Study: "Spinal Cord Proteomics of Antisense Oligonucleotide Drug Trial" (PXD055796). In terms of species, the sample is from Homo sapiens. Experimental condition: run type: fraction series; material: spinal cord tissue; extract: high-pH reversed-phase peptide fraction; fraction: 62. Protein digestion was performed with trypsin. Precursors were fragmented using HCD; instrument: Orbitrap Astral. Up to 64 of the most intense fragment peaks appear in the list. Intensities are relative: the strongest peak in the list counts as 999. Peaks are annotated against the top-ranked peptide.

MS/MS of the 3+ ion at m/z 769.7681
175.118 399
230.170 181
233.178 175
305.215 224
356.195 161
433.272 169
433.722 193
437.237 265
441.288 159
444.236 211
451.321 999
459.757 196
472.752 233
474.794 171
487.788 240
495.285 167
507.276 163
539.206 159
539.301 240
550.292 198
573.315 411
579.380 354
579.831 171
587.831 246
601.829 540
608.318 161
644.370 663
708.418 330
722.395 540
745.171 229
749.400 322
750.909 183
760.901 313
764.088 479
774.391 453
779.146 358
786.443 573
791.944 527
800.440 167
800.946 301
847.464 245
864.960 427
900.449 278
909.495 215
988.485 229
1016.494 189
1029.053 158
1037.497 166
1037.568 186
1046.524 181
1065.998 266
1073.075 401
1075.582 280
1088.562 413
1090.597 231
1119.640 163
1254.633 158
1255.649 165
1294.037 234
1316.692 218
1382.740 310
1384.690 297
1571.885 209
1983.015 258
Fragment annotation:
| m/z | ion |
|---|---|
| 451.321 | y1 |
| 579.380 | y2 |
| 708.418 | y3 |
| 433.272 | b1 |
| 847.464 | b4 |
| 573.315 | b7^2 |
| 601.829 | b8^2 |
| 722.395 | b10^2 |
| 750.909 | b11^2 |
| 800.440 | b12^2 |
| 864.960 | b13^2 |
| 487.788 | y6-H2O^2 |
| 1571.885 | y12-H2O |
| 786.443 | y12-H2O^2 |
| 791.944 | b12-NH3^2 |
| 764.088 | p-NH3^3 |
| 356.195 | int(LGQG) |
| 305.215 | whole tag |
| 800.946 | b12^2 13C |
Possible peptides:
* (tmtpro)-QREELGQGLQGVEQK(tmtpro) 99%
Modified residues: a TMTpro tag on the N-terminus and a TMTpro tag on K15
Formula: C86[13C]14H169N25[15N]4O32
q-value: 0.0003
Protein: Cytoskeleton-associated protein 4 (CKAP4, Q07065)
Residues: 147-161
Neutral mass: 2306.282 Da
Residues the ladder does not order: R2-E4, L5-Q7, L9-Q10